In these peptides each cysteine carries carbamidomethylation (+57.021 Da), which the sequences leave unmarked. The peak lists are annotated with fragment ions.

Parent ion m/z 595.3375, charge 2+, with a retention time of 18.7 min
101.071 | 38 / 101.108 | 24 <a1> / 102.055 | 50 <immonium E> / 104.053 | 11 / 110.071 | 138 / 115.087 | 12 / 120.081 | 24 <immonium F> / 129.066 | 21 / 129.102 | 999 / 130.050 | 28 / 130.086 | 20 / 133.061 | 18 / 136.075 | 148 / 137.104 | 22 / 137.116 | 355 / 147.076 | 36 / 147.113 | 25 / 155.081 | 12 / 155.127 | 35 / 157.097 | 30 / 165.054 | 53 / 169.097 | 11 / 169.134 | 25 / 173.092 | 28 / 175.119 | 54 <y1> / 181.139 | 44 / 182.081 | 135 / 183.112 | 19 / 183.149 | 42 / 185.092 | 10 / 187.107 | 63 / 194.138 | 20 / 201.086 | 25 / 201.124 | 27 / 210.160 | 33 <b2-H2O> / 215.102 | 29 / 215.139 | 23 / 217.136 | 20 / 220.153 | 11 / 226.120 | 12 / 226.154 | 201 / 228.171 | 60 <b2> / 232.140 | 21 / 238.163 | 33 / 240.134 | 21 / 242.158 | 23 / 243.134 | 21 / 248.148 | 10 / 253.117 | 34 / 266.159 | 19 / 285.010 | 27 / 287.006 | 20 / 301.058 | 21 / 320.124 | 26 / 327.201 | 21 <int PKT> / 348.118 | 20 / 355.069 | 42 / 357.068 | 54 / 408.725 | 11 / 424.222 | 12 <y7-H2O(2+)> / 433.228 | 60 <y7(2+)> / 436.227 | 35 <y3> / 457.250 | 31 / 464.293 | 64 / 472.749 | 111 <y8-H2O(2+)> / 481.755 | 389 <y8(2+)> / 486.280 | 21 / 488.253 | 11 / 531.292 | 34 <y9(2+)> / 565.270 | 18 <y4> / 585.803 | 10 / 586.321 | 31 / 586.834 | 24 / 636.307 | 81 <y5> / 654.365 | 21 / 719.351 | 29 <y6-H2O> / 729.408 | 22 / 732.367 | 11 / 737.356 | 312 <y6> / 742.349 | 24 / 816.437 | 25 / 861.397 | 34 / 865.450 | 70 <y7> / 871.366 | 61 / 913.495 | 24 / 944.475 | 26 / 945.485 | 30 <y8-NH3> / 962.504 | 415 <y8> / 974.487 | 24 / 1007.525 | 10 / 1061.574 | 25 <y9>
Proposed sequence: KVPKTAENFR
Probability: 0.99
Next best: -
Monoisotopic mass: 1188.6615 Da
Precursor error: -0.9 ppm
Bonds covered: 8 of 9
Protein match: Peptidyl-prolyl cis-trans isomerase A (PPIA, P62937)
Residues: 28-37
Protein's organism: Homo sapiens
Observed mass: 1188.660 Da
Stretches of unproven order: N8-F9

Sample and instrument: Source organism: Homo sapiens. The fragments were produced by HCD.